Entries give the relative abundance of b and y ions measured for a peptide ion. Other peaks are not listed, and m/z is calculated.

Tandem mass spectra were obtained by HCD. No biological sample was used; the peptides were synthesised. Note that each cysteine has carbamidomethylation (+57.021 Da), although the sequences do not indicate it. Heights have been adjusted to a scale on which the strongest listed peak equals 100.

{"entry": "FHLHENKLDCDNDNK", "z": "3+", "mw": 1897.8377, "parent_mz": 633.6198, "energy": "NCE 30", "masses": [147.113,261.156,285.135,376.183,389.685,398.219,453.733,490.226,510.275,535.278,561.248,567.788,605.253,618.270,647.803,664.320,682.791,705.317,751.320,762.338,765.283,778.363,807.862,819.852,876.392,876.873,880.310,906.458,993.394,1121.489,1134.569,1235.532,1364.575], "heights": [17,47,100,5,2,40,14,13,12,5,2,14,6,6,2,9,7,10,56,5,20,5,61,29,3,7,35,6,17,2,2,4,3], "label": ["y1+","y2+","b2+","y3+","b6++","b3+","b7++","y4+","b8++","b4+","y9++","b9++","y5+","y10++","b10++","b5+","y11++","b11++","y12++","b12++","y6+","b6+","y13++","b13++","y14++","b14++","y7+","b7+","y8+","y9+","b9+","y10+","y11+"]}

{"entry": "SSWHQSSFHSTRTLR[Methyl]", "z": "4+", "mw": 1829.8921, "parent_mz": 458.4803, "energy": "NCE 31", "masses": [175.071,189.135,295.507,302.219,330.711,344.530,373.540,374.227,402.551,403.266,442.757,445.237,490.924,498.210,516.291,552.950,559.807,581.961,603.323,626.268,667.352,735.882,800.332], "heights": [9,20,16,1,1,5,1,30,2,2,47,1,100,1,24,17,23,21,61,5,94,24,1], "label": ["b2+","y1+","y7+++","y2+","y5++","y8+++","y9+++","y6++","y10+++","y3+","y7++","y11+++","y12+++","b4+","y8++","y13+++","y9++","y14+++","y10++","b5+","y11++","y12++","b7+"]}

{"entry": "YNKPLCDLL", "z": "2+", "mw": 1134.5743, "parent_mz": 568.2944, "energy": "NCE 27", "masses": [132.102,245.186,278.114,406.208,446.205,502.747,503.261,520.244,616.345,730.380,776.376,858.475,891.403,972.518,1004.487], "heights": [68,24,27,10,52,26,12,6,10,31,13,43,100,29,54], "label": ["y1+","y2+","b2+","b3+","b7++","b8++","b4+","y4+","b5+","y6+","b6+","y7+","b7+","y8+","b8+"]}

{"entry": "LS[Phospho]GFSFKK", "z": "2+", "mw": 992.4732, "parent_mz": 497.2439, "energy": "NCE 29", "masses": [147.113,275.208,281.090,328.692,357.203,422.276,440.702,509.308,656.377,713.398,880.396], "heights": [96,67,23,17,11,35,15,97,37,100,47], "label": ["y1+","y2+","b2+","y5++","y6++","y3+","y7++","y4+","y5+","y6+","y7+"]}

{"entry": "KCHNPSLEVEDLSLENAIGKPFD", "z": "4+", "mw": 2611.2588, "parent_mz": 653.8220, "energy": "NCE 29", "masses": [134.045,281.113,338.687,362.663,378.166,419.205,426.192,483.727,503.905,506.261,533.261,540.235,563.282,597.782,646.307,655.296,676.366,711.838,755.354,811.896,837.404,861.446,876.417,933.439,966.446,968.957,988.497,990.489,1025.499,1065.515,1194.557], "heights": [11,8,5,5,75,6,3,19,7,9,22,8,100,18,17,66,56,40,66,19,7,24,28,13,6,17,3,8,3,4,3], "label": ["y1+","y2+","y6++","b6++","y3+","b7++","b3+","b8++","b13+++","y4+","b9++","b4+","y5+","b10++","b17+++","b11++","y6+","b12++","b13++","b14++","b7+","y8+","b15++","b16++","b8+","b17++","y18++","y9+","b18++","b9+","b10+"]}